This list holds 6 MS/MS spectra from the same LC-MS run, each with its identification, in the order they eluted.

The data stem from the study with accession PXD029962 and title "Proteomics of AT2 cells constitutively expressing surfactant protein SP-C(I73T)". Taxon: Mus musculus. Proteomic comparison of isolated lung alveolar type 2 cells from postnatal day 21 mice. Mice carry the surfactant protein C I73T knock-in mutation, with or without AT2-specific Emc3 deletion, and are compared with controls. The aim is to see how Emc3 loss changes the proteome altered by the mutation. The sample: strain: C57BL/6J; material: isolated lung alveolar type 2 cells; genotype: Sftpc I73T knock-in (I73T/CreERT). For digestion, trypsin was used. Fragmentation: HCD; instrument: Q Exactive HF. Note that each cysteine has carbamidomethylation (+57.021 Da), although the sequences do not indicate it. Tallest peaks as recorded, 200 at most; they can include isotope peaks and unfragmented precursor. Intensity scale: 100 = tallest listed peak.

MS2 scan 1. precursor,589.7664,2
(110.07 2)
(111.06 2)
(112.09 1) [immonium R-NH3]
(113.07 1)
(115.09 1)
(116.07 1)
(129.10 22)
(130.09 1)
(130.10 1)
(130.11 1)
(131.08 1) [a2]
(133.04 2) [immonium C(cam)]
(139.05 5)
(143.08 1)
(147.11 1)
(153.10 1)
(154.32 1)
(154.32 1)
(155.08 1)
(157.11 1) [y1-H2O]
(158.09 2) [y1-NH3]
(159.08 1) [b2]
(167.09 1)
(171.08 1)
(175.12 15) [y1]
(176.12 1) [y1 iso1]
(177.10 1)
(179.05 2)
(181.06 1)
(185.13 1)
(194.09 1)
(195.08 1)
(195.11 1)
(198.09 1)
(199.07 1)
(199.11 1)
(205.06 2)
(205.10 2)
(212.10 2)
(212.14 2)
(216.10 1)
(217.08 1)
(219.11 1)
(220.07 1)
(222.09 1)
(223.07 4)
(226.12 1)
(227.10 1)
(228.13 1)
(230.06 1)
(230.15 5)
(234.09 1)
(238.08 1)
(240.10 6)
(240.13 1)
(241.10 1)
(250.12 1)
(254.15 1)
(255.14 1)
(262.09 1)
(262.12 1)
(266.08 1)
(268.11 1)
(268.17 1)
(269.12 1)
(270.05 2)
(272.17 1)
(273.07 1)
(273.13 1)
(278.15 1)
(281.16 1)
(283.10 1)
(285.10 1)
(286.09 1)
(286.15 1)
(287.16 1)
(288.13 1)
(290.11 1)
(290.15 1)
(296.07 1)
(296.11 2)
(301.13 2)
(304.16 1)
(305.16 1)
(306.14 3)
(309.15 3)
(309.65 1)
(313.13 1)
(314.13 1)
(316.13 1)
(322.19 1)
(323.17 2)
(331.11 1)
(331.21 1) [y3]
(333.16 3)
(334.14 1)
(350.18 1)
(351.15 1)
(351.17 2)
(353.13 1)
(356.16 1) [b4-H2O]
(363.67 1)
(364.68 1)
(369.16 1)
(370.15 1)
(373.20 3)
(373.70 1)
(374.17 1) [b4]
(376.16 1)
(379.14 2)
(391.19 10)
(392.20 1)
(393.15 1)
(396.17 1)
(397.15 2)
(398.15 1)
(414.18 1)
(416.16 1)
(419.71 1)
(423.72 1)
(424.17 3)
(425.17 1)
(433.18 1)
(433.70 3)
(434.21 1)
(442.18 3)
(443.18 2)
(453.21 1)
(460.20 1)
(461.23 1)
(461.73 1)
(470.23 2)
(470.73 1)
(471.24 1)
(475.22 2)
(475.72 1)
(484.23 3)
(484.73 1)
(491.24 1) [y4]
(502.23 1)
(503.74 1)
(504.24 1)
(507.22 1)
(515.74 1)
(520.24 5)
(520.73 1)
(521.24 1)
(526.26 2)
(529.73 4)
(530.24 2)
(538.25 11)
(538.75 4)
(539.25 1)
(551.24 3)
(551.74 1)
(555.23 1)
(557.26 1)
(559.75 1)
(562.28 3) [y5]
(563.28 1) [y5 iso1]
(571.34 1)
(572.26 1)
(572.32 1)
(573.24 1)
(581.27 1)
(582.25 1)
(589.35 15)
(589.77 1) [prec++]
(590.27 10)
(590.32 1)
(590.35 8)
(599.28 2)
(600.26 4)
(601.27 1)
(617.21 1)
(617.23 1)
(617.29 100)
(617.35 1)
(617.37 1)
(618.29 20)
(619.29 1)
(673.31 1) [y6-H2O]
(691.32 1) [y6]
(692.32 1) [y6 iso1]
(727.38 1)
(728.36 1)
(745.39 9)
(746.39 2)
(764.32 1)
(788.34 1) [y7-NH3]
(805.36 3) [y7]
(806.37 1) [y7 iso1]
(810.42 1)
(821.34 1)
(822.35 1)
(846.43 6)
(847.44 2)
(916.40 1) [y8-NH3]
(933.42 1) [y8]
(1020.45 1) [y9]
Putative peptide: ASSQNEACGVR - 90%
Theoretical neutral mass: 1177.5146 Da
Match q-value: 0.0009
Taxon: Mus musculus

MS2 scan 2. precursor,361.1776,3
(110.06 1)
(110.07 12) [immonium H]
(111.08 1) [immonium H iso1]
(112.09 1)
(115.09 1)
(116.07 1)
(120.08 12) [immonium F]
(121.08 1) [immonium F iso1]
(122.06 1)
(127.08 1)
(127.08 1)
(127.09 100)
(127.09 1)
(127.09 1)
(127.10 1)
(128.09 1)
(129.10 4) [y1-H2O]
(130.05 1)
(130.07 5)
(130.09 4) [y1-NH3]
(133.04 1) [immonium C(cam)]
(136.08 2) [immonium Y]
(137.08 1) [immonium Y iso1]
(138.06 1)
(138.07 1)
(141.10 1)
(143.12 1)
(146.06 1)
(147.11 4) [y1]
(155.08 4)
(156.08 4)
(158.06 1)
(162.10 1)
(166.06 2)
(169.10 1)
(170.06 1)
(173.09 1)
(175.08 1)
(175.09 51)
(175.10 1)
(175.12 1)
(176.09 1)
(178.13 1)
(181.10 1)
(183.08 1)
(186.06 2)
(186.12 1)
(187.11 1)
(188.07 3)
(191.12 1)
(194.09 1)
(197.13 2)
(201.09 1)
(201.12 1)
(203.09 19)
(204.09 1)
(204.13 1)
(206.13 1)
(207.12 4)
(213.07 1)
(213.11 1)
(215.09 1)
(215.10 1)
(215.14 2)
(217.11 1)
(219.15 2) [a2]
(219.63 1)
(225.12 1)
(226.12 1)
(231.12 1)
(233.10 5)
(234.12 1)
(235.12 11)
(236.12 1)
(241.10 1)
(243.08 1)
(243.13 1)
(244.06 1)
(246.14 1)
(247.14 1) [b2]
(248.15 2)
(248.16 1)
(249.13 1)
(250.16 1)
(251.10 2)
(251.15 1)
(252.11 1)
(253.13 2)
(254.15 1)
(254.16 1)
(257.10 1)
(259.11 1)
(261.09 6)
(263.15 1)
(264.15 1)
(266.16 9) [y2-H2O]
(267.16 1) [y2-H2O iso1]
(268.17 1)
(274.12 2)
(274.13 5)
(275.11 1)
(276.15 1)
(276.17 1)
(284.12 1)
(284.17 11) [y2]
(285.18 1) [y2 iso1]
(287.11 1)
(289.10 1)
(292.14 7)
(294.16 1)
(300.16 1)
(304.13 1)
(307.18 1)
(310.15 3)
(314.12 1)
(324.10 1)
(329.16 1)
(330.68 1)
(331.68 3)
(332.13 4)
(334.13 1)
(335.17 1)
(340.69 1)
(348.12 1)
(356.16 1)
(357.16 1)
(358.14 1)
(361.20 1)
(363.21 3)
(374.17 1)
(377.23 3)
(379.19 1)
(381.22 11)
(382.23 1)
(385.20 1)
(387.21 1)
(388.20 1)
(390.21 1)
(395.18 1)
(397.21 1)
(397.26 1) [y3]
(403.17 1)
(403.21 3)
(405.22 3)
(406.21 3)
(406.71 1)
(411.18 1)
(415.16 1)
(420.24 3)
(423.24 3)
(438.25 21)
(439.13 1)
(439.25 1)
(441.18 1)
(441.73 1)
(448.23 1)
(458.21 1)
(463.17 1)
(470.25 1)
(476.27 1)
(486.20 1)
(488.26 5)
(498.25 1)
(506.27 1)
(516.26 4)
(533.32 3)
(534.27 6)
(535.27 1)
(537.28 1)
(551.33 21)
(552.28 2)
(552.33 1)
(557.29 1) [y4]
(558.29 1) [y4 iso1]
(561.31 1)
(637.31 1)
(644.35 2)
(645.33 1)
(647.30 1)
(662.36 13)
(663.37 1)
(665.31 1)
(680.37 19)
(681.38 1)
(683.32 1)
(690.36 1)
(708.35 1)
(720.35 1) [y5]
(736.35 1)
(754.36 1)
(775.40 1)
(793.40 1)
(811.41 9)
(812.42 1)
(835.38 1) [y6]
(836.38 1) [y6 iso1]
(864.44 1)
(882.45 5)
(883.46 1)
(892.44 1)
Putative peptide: FVDYCLHK - 90%
Theoretical neutral mass: 1080.5063 Da
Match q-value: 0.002
Taxon: Mus musculus

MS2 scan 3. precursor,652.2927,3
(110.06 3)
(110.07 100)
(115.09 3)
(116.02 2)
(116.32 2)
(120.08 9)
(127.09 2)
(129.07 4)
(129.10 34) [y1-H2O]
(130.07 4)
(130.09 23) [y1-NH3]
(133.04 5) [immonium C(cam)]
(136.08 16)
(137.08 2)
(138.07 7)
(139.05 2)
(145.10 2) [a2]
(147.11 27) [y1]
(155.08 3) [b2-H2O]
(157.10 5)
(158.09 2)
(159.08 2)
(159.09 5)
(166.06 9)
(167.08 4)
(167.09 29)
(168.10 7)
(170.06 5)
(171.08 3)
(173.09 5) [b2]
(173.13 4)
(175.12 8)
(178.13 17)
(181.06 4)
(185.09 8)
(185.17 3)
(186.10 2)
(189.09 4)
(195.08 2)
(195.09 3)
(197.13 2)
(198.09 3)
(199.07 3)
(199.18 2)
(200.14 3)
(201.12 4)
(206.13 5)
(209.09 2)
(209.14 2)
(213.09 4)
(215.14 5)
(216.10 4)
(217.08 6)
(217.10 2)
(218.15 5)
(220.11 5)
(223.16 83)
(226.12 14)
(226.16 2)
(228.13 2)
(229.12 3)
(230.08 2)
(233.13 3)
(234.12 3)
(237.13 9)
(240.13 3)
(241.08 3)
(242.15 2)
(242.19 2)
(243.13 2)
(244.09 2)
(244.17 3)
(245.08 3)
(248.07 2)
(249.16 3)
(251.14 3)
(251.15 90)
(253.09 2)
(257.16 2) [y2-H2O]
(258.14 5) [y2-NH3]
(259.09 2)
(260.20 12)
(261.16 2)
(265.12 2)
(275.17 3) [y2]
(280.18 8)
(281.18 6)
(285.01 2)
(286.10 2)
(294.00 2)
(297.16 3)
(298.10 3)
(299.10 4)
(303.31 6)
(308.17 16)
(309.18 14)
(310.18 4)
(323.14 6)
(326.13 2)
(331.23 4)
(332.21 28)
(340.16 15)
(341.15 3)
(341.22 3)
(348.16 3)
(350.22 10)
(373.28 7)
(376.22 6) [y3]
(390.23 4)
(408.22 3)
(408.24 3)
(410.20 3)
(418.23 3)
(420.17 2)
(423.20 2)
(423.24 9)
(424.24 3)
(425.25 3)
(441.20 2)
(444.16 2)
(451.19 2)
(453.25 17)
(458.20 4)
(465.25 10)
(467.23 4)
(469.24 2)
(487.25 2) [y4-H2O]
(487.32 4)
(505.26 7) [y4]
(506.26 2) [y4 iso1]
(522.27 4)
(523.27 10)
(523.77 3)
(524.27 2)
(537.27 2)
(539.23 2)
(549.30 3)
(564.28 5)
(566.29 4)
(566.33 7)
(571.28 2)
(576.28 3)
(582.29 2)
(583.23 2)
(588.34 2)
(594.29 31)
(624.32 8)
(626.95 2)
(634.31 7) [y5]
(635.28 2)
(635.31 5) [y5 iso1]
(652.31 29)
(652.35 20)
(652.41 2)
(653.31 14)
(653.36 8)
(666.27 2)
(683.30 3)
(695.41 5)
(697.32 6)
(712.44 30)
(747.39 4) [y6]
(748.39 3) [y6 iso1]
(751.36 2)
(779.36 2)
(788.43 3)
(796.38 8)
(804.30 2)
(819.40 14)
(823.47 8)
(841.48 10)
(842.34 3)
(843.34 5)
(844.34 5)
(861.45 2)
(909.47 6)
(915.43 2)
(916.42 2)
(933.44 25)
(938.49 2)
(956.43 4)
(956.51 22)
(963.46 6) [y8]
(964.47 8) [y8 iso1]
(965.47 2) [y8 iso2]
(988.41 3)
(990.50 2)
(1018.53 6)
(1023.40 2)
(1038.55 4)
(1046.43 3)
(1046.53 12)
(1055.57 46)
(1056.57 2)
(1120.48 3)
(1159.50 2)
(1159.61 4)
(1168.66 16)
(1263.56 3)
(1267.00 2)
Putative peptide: ATDDCTNTISELEETQK - 90%
Theoretical neutral mass: 1953.8473 Da
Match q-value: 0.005
Taxon: Mus musculus

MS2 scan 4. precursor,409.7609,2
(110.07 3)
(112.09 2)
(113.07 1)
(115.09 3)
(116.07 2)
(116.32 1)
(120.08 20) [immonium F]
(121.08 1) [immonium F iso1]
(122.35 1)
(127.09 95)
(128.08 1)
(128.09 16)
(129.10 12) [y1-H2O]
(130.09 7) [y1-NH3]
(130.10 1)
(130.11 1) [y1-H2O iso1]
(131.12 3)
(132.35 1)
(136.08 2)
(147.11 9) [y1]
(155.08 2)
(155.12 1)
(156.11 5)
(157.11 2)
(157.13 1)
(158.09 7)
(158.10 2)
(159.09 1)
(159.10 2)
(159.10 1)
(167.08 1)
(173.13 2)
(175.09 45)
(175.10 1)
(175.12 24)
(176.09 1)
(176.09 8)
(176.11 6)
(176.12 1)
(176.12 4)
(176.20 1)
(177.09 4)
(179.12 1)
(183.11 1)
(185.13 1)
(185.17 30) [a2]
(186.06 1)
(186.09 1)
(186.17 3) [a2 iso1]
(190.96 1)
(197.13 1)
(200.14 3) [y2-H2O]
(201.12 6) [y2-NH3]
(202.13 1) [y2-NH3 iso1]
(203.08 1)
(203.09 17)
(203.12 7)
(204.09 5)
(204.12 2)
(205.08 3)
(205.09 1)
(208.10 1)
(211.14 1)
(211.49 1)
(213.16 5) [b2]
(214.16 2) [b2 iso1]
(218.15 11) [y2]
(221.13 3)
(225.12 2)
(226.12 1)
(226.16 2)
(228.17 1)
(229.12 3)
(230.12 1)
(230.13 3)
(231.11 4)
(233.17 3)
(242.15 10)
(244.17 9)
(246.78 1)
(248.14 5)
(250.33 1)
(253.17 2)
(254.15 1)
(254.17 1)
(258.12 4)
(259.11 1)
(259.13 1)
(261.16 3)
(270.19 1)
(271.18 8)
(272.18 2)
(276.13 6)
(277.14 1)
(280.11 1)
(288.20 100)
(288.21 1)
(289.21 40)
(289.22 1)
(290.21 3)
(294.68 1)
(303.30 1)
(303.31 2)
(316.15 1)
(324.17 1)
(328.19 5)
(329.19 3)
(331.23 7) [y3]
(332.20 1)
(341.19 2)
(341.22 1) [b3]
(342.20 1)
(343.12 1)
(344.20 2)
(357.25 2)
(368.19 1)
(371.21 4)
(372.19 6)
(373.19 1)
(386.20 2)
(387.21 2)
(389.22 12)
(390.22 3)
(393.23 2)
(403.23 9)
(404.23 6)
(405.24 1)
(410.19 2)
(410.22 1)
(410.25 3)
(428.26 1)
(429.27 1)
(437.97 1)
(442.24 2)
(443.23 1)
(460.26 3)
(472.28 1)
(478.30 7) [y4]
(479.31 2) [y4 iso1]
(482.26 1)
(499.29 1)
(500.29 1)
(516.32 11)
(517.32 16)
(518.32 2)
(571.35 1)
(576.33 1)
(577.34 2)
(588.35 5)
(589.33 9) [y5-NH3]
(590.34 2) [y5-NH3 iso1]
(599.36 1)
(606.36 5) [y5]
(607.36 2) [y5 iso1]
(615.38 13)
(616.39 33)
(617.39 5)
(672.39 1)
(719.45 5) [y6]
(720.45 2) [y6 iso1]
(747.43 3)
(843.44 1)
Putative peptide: VLQFLAK - 99%
Theoretical neutral mass: 817.5062 Da
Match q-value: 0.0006
Taxon: Mus musculus

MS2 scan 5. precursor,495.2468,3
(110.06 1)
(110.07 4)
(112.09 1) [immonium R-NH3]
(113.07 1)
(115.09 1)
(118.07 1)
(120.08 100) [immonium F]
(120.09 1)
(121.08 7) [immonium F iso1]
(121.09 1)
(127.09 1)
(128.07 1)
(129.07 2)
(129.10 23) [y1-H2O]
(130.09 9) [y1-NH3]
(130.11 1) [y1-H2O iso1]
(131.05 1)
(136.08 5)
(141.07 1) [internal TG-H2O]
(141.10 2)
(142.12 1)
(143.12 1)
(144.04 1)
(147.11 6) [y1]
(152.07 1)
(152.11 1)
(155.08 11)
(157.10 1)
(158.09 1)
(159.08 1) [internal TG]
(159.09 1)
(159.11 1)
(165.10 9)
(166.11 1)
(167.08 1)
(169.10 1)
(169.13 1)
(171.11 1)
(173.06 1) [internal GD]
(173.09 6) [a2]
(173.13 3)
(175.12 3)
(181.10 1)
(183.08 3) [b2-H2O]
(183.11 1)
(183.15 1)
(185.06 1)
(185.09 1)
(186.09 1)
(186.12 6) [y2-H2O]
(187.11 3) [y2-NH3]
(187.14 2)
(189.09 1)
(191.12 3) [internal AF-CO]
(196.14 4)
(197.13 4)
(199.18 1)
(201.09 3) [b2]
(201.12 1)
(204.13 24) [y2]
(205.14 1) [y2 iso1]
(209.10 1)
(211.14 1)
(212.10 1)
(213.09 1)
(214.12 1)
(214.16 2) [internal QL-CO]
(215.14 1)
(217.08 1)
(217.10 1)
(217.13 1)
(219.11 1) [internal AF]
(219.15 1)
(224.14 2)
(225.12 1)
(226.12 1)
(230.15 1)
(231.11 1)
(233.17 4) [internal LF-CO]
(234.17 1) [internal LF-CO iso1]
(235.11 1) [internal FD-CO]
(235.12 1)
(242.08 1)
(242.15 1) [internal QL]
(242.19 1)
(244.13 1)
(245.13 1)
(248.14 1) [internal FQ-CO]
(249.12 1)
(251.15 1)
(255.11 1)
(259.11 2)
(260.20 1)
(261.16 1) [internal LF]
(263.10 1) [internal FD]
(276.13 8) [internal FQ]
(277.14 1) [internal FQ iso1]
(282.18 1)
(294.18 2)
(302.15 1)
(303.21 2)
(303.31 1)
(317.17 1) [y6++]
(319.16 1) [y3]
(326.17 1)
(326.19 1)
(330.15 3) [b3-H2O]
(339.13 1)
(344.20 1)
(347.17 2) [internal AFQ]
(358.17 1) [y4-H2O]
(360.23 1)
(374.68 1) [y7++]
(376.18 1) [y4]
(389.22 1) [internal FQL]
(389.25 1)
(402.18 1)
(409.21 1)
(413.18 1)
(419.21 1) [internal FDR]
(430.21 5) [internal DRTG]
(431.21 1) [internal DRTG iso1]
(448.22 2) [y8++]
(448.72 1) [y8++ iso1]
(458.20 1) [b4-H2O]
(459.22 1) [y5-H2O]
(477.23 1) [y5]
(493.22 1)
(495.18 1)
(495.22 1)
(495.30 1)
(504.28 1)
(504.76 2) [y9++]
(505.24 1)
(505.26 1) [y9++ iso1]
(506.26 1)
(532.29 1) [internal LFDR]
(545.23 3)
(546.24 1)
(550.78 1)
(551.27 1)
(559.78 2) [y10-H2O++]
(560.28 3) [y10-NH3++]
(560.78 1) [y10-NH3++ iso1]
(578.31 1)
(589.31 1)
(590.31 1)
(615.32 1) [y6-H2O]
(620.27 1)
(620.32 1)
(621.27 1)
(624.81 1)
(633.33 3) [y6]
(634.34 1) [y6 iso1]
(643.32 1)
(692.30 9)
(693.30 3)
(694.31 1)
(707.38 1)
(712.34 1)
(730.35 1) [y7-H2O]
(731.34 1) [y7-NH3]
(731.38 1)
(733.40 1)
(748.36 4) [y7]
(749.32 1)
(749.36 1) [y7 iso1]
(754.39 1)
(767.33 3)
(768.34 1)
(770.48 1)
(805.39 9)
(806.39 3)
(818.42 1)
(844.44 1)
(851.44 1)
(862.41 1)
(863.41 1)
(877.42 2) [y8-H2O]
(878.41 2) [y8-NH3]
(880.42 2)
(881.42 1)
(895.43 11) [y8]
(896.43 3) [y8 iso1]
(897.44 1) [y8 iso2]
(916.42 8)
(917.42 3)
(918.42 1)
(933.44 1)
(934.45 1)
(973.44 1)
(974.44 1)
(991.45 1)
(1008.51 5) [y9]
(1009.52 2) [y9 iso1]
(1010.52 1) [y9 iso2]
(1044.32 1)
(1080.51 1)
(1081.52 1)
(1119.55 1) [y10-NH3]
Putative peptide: EAFQLFDRTGDGK - 99%
Theoretical neutral mass: 1482.7103 Da
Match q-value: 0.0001
Taxon: Mus musculus

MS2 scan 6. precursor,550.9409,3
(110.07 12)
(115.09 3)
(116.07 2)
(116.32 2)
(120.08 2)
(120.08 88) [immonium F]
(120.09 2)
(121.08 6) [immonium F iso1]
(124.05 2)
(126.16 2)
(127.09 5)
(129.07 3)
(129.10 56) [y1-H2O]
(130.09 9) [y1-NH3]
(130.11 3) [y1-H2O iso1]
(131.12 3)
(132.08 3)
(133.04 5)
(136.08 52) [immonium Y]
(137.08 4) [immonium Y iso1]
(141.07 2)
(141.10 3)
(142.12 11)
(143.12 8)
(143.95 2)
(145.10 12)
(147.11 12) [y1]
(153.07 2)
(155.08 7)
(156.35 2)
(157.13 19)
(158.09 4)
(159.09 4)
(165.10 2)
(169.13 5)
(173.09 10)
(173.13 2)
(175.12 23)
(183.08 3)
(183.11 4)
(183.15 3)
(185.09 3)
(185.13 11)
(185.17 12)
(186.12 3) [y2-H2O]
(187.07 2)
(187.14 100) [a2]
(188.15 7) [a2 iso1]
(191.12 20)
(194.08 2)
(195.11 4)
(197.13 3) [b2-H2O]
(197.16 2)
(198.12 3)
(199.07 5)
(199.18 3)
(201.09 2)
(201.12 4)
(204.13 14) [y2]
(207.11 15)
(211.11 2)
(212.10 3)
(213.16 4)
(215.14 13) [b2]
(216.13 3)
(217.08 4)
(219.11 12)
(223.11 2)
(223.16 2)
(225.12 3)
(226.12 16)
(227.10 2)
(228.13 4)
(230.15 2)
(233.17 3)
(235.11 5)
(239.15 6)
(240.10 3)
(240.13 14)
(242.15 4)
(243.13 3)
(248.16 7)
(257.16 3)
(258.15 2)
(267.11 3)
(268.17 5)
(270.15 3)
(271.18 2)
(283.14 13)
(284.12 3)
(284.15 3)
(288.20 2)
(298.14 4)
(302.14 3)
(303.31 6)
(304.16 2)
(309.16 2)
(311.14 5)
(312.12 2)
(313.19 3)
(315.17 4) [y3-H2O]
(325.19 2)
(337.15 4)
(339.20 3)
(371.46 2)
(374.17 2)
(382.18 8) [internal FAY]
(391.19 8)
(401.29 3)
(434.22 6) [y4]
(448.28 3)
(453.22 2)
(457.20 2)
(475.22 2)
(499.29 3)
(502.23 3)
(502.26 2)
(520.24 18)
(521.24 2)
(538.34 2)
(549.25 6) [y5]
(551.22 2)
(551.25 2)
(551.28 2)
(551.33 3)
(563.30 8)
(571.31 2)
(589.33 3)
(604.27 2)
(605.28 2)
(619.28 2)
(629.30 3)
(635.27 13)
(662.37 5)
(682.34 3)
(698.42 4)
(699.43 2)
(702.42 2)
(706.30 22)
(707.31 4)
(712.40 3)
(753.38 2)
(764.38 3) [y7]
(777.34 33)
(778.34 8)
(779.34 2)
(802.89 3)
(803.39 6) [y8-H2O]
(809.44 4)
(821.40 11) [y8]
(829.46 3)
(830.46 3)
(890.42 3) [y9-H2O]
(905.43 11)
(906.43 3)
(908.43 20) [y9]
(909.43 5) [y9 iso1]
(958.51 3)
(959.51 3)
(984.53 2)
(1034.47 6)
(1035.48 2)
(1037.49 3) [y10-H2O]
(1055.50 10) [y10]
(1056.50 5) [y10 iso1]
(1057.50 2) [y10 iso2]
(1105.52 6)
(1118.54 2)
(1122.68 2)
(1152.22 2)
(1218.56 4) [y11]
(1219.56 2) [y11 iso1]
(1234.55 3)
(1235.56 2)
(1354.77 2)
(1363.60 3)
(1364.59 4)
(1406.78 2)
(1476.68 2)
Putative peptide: TIFAYFSGSKDTEGK - 99%
Theoretical neutral mass: 1649.7937 Da
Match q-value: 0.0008
Taxon: Mus musculus
Likely interfering peptide: LATALQKLEEAEKAADESER/4 at m/z 551.29, with y1 175.12, b2 185.13, y2 304.16, y3 391.19, y4 520.24, y5 635.27, y6 706.30, y7 777.34, y8 905.43, y9 1034.47, y10 1105.52, y11 1234.55, y12 1363.60, y13 1476.68